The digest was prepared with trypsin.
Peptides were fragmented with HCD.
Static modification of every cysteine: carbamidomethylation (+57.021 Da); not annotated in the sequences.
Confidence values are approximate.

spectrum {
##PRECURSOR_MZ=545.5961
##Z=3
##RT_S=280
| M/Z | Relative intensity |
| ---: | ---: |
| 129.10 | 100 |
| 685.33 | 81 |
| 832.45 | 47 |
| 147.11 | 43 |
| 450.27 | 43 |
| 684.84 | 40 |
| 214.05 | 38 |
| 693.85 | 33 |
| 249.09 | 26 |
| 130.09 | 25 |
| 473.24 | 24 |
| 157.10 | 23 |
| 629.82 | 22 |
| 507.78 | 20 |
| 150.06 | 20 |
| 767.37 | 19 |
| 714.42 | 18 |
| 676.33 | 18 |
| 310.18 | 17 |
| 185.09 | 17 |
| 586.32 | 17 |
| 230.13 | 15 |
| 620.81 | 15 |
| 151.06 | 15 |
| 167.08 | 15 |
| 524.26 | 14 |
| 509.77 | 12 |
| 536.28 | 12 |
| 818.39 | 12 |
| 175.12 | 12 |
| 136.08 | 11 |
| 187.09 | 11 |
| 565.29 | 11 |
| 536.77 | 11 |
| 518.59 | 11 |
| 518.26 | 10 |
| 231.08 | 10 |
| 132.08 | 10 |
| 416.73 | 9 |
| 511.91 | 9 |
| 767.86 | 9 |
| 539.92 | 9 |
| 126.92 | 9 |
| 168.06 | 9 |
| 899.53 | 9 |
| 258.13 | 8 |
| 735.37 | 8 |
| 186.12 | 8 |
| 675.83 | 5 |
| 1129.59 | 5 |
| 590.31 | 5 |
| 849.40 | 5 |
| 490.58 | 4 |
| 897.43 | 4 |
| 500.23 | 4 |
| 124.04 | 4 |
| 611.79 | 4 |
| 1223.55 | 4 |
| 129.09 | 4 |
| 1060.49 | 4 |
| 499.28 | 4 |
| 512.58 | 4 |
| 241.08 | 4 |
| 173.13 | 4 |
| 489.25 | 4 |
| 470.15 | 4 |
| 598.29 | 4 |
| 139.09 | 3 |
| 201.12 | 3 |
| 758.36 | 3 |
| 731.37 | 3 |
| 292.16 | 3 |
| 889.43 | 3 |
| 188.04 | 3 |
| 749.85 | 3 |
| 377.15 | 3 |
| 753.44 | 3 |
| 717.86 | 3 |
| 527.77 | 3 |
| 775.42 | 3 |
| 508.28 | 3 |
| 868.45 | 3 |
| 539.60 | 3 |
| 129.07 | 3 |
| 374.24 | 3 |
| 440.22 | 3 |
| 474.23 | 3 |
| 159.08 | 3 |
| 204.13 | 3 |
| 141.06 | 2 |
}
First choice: TM(+15.99)QEDDGKKIYYK
Confidence: very high
Precursor error: +0.4 ppm | Matched intensity: 59% | Bond coverage: 11 of 12 | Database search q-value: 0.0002 | Precursor neutral mass: 1633.766 Da | Order taken from the database: G7-K8
Identified fragments: y1+ at 147.11, y2+ at 310.18, y3+ at 473.24, y4+ at 586.32, y5+ at 714.42, y7+ at 899.53, y7++ at 450.27, y8++ at 507.78, y9+ at 1129.59, y9++ at 565.29, y10++ at 629.82, y11++ at 693.85, y12++ at 767.37, y12+++ at 511.91, b2+ at 249.09, b3+ at 377.15, y1-H2O+ at 129.10, y1-NH3+ at 130.09, y2-H2O+ at 292.16, y8-NH3++ at 499.28, y10-H2O++ at 620.81, y11-H2O++ at 684.84, y11-NH3++ at 685.33, y12-CH4SO++ at 735.37, y12-H2O++ at 758.36, b2-CH4SO+ at 185.09, b2-H2O+ at 231.08, precursor-CH4SO+++ at 524.26, precursor-NH3+++ at 539.92, int. GK at 186.12, int. IYY at 440.22, imm Y at 136.08